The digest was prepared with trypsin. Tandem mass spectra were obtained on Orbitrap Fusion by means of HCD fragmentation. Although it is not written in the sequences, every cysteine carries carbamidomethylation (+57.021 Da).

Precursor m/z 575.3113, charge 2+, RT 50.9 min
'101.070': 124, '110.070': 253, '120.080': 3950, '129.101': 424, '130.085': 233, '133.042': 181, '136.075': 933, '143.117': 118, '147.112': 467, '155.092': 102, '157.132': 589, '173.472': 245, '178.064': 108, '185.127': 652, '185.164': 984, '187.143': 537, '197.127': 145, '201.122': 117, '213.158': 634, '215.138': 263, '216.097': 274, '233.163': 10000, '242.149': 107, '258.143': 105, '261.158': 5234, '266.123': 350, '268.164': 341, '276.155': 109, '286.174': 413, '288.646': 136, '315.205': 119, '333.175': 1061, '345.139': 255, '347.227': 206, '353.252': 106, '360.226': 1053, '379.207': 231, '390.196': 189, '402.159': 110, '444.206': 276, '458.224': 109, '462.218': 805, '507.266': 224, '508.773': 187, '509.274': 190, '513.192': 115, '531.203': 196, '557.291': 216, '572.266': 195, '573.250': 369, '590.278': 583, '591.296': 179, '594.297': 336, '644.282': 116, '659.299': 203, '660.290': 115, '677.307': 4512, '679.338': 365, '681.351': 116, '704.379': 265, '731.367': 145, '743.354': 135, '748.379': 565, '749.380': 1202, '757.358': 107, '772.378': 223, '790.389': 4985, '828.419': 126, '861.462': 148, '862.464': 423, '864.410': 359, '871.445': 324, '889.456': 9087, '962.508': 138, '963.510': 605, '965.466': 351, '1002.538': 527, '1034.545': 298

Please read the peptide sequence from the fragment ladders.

Charge 2+ and m/z 575.3113 put the neutral mass of the precursor at 1148.608 Da.

y series, reading in from the C-terminus, initial value water plus a proton (19.018):
y1 147.112: +128.094 = K
y2 276.155: +129.043 = E
y3 333.175: +57.020 = G
y4 462.218: +129.043 = E
y5 590.278: +128.060 = Q
y6 677.307: +87.029 = S
y7 790.389: +113.082 = L/I
y8 889.456: +99.067 = V
y9 1002.538: +113.082 = L/I
Interval from the last y ion to the full peptide (MH+): 147.08 = F

The b ions, taken from the N-terminus, build up from a proton (1.007):
b2 261.158: +260.151 = a mass that would fit F + L/I
b3 360.226: +99.068 = V

Match: FIVLSQEGEK, calculated mass 1148.608 Da. The steps do not tell L from I, so the letters chosen there are not shown by the ladders.

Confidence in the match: firm, 99%
Matched peaks: Imm-Q (101.070) | Imm-F (120.080) | y1-H2O+ (129.101) | y1-NH3+ (130.085) | y1+ (147.112) | int(IV-CO) (185.164) | int(LS) (201.122) | int(IV) (213.158) | int(SQ) (216.097) | a2+ (233.163) | y2-H2O+ (258.143) | b2+ (261.158) | y2+ (276.155) | y3+ (333.175) | int(SQE) (345.139) | b3+ (360.226) | int(SQEG) (402.159) | y4-H2O+ (444.206) | int(LSQE) (458.224) | y4+ (462.218) | y5-H2O+ (572.266) | y5-NH3+ (573.250) | y5+ (590.278) | y6-H2O+ (659.299) | y6+ (677.307) | y7-H2O+ (772.378) | y7+ (790.389) | y8-H2O+ (871.445) | y8+ (889.456) | y9+ (1002.538)
Likely also present: IATLASSLEGGK [z=2] - b2+ (185.127) | b3+ (286.174) | y4+ (390.196) | y8+ (748.379) | y9+ (861.462) | y10+ (962.508)